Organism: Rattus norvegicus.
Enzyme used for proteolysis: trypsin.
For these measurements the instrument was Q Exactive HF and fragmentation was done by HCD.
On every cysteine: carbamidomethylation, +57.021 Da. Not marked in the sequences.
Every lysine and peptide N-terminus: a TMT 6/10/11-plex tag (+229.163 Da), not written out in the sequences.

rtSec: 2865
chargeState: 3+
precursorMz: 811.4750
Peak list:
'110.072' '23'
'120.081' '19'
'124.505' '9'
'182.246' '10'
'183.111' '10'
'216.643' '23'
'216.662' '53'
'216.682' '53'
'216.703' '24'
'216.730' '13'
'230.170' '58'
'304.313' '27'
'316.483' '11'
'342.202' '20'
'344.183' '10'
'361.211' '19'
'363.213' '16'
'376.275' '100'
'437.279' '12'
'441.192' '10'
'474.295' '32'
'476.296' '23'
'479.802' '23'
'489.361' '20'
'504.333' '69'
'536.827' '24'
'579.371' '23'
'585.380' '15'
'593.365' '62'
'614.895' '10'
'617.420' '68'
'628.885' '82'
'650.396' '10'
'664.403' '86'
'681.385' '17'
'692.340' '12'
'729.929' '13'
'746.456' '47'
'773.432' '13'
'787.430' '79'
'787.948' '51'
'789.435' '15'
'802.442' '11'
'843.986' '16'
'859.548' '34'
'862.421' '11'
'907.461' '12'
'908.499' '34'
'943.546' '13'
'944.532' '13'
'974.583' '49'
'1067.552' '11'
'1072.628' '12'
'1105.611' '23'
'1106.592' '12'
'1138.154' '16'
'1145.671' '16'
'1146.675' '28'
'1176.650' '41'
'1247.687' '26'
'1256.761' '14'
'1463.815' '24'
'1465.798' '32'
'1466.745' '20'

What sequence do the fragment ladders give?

Precursor: m/z 811.4750; charge: 3+; neutral mass: 2431.403 Da.

Series: y; read from: C-terminus; start: water plus a proton (19.018):
y1 376.275: +357.257 = K(+229.16)
y2 504.333: +128.058 = Q
y3 617.420: +113.087 = L/I
y4 746.456: +129.036 = E
y5 859.548: +113.092 = L/I
y6 974.583: +115.035 = D
y7 1105.611: +131.028 = M
y8 1176.650: +71.039 = A
y9 1247.687: +71.037 = A
Interval from the last y ion to the full peptide (MH+): 1184.72 = an open gap

Beginning at a proton (1.007), read the b ions from the N-terminus:
b ion 1072.628: +1071.621 = an open gap
b ion 1256.761: +184.133 = a gap that fits A + L/I (order open)

The complement of y 1247.687 lies 113.10 from b 1072.628: L/I

Together the steps give (1071.621 Da)LAAMDLELQK, with each open stretch written as its mass. L = Leu or Ile.

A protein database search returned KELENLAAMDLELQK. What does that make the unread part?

(+229.16)-K(+229.16)ELEN weighs 1071.633, for the gap of 1071.621.
The whole peptide comes to 2431.396 Da, against 2431.403 measured.

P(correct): 99%
Fragment annotation:
  230.170 whole tag
  376.275 y1
  479.802 b4(2+)
  504.333 y2
  536.827 b5(2+)
  593.365 b6(2+)
  617.420 y3
  628.885 b7(2+)
  664.403 b8(2+)
  729.929 b9(2+)
  746.456 y4
  787.430 b10(2+)
  802.442 y12(2+)
  843.986 b11(2+)
  859.548 y5
  908.499 b12(2+)
  974.583 y6
  1072.628 b5
  1105.611 y7
  1176.650 y8
  1247.687 y9
  1256.761 b7